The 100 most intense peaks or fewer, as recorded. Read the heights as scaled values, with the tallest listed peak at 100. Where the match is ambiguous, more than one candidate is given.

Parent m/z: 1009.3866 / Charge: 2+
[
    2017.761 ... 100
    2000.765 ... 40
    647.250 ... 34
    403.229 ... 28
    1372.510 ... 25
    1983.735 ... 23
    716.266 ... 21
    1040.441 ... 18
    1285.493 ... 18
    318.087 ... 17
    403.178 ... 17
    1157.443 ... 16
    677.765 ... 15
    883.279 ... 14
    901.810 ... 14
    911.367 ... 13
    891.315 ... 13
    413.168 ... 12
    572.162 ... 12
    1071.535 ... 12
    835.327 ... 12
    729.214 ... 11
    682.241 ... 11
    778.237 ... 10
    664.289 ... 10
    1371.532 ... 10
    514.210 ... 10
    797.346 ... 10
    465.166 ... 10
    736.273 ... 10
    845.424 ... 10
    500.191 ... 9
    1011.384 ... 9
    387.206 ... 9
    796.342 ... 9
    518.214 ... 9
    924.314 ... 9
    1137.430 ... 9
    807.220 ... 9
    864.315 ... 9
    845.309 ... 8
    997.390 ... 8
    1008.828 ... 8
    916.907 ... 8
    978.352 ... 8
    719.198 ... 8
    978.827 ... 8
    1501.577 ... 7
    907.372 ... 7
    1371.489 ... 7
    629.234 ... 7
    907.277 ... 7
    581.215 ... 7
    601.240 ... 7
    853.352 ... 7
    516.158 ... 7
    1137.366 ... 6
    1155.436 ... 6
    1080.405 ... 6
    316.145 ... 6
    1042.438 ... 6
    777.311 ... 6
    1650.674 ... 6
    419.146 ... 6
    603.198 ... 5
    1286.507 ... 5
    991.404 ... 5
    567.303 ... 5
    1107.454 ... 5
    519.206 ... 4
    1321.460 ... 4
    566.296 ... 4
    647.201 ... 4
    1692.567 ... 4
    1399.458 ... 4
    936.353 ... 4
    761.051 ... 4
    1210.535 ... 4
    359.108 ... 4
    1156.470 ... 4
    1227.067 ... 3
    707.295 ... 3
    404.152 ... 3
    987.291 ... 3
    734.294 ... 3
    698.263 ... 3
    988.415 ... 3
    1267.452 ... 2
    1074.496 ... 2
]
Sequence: SLDSDESEDEDDDYQQK
Reliability: confident
Formula: C79H116N20O42
Monoisotopic mass: 2016.7556 Da
Matched intensity: 34%
From protein: 28 kDa heat- and acid-stable phosphoprotein (Pdap1, Q3UHX2)
Precursor neutral mass: 2016.759 Da
Residues the ladder does not order: S1-D3, Q15-K17
Assignments: 2017.76 [p], 647.25 [b6], 403.23 [y3], 716.27 [b7-H2O], 403.18 [b4], 911.37 [y7], 664.29 [y5-NH3], 1371.53 [y11], 500.19 [b5-H2O], 796.34 [y6], 518.21 [b5], 1137.43 [y9-H2O], 845.31 [b8-H2O], 978.35 [b9], 629.23 [b6-H2O], 1155.44 [y9], 316.15 [b3], 566.30 [y4], 734.29 [b7], 1267.45 [y10-NH3]

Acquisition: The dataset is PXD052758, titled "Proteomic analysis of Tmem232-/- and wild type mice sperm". Sampled organism(s): Mus musculus. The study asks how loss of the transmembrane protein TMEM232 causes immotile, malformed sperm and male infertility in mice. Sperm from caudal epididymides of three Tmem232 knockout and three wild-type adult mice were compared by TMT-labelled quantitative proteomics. Recorded for this sample: material: sperm from caudal epididymis; time: 8 weeks old; multiplexed genotypes: Tmem232 knockout and wild type. Digestion enzyme: trypsin. For these measurements the instrument was timsTOF Pro. Where isotope peaks gave a fragment's charge, it was converted to its singly charged m/z.